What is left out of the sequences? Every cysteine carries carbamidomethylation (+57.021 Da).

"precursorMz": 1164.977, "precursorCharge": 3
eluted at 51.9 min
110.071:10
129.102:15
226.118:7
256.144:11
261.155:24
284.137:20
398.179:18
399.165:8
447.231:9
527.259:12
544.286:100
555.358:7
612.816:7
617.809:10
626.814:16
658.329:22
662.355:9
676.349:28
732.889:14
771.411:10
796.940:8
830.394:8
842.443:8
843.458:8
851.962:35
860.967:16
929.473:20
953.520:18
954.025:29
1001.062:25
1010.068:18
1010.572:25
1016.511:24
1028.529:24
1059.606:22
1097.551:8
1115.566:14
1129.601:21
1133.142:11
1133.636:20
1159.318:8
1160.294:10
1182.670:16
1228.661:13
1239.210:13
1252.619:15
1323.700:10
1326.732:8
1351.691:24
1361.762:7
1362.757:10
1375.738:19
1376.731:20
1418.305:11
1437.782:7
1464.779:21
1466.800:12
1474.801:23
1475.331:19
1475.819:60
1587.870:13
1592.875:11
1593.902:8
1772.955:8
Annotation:
261.155: y2+ +NK
447.231: y3+ +W
544.286: y4+ +P
658.329: y5+ +N
771.411: y6+ +L
842.443: y7+ +A
1016.511: y9+ +SS
1129.601: y10+ +L
1228.661: y11+ +V
1375.738: y12+ +F
1474.801: y13+ +V
1587.870: y14+ +I
830.394: b8+
929.473: b9+ +V
1028.529: b10+ +V
1115.566: b11+ +S
1252.619: b12+ +H
626.814: b12++
1351.691: b13+ +V
676.349: b13++
1464.779: b14+ +I
732.889: b14++
1592.875: b15+ +K
796.940: b15++
860.967: b16++ +Q
953.520: b18++ +GK
1010.068: b19++ +I
1059.606: b20++ +V
1133.142: b21++ +F
1182.670: b22++ +V
1239.210: b23++ +L
1361.762: b26++ +SSA
1418.305: b27++ +L
1475.331: b28++ +N
129.102: y1-H2O+
527.259: y4-NH3+
1097.551: b11-H2O+
617.809: b12-H2O++
851.962: b16-H2O++
1001.062: b19-H2O++
1466.800: b28-NH3++
1323.700: a13+
1159.318: precursor-NH3+++
256.144: int. PW-CO
284.137: int. PW
398.179: int. NPW
110.071: H immonium
954.025: b18++ isotope
1010.572: b19++ isotope
1133.636: b21++ isotope
1376.731: y12+ isotope
Leading candidate: GLETGSREVVSHVIKQGKIVFVLSSALNPWNK - 99%
Modifications: none
Chemical formula: C158H258N44O45
Matched intensity: 86%
Source protein: 4-hydroxyphenylpyruvate dioxygenase (HPD, P32754)
Taxon: Homo sapiens
Measured neutral mass: 3491.909 Da

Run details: In terms of species, the sample is from Homo sapiens. Peptides were produced with trypsin as the protease. Method used for fragmentation: HCD.